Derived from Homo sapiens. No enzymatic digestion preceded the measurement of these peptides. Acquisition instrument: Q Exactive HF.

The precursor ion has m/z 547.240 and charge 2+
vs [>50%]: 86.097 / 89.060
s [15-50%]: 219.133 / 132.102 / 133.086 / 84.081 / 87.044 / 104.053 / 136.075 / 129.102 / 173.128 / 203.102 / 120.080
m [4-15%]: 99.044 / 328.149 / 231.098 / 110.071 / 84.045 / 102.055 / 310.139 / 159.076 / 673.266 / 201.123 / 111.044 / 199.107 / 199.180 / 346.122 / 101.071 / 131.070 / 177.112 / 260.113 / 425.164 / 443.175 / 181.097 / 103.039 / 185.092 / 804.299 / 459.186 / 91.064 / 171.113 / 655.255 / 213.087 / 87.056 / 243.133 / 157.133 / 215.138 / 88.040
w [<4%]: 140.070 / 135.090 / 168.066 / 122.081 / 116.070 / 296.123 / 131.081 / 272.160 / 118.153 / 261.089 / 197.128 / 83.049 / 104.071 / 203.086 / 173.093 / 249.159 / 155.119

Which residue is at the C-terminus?
L/I (leucine or isoleucine).

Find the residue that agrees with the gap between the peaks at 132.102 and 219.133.
The interval measures 87.031 and matches serine (S), residue mass 87.032.

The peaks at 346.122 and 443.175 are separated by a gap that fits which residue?
The difference is 97.053, which corresponds to proline (P), residue mass 97.053.

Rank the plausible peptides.
TEDPTEMASL (confidence 0.99)

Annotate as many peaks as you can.
imm E-H2O	84.05
imm L/I	86.10
imm D	88.04
imm E	102.06
imm M	104.05
y1	132.10
y2-H2O	201.12
a2	203.10
b2-H2O	213.09
y2	219.13
b2	231.10
y3-H2O	272.16
int(PTE-H2O)	310.14
int(PTE)	328.15
b3	346.12
b4-H2O	425.16
b4	443.18
int(PTEM)	459.19
b6-H2O	655.26
b6	673.27
b7	804.30

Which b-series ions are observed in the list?
b2, b3, b4, b6 and b7.

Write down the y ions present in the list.
y1 and y2.

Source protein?
Protein FAM174C (FAM174C, Q9BVV8), residues 109 to 118.